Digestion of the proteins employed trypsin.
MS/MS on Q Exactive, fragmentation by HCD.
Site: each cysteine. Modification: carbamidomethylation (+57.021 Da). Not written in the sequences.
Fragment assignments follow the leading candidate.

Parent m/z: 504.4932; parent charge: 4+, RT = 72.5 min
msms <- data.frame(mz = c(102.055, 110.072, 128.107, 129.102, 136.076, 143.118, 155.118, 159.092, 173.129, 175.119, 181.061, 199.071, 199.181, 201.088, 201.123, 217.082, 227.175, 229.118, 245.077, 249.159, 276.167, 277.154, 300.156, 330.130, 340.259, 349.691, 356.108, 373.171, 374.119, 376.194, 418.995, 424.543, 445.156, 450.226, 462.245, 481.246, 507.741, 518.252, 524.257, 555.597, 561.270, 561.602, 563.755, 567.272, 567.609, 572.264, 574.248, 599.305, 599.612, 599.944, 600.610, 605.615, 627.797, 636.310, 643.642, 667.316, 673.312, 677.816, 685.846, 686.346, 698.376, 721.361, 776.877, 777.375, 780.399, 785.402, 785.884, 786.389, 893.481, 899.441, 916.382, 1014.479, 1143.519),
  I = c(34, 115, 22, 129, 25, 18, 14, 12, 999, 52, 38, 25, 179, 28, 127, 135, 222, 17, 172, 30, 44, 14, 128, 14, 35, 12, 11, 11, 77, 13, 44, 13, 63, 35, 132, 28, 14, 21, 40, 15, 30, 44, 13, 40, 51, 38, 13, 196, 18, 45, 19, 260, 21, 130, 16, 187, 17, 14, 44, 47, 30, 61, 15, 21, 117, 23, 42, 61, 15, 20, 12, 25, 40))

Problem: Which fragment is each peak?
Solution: y1 = 175.119 | y2 = 276.167 | y3 = 462.245 | y4 = 599.305 | y4 2+ = 300.156 | y5 = 698.376 | y5 2+ = 349.691 | y6 = 785.402 | y7 = 899.441 | y7 2+ = 450.226 | y8 = 1014.479 | y8 2+ = 507.741 | y9 = 1143.519 | y9 2+ = 572.264 | y10 2+ = 636.310 | y10 3+ = 424.543 | y11 2+ = 685.846 | y12 2+ = 721.361 | y12 3+ = 481.246 | y13 2+ = 785.884 | y13 3+ = 524.257 | y14 3+ = 567.272 | y15 3+ = 605.615 | b2 = 201.123 | y9-NH3 2+ = 563.755 | y10-NH3 2+ = 627.797 | y13-H2O 2+ = 776.877 | y13-NH3 2+ = 777.375 | a2 = 173.129 | EA internal = 201.088 | DE-CO internal = 217.082 | LD internal = 229.118 | DE internal = 245.077 | EEA internal = 330.130 | DEE-H2O internal = 356.108 | KED internal = 373.171 | DEE internal = 374.119 | DEEA internal = 445.156 | imm. E = 102.055 | imm. H = 110.072 | imm. W = 159.092 | y14 3+ isotope = 567.609 | y11 2+ isotope = 686.346 | y13 2+ isotope = 786.389

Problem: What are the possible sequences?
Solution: SLDEEAVKEDNSVHWTR
P(correct): 0.99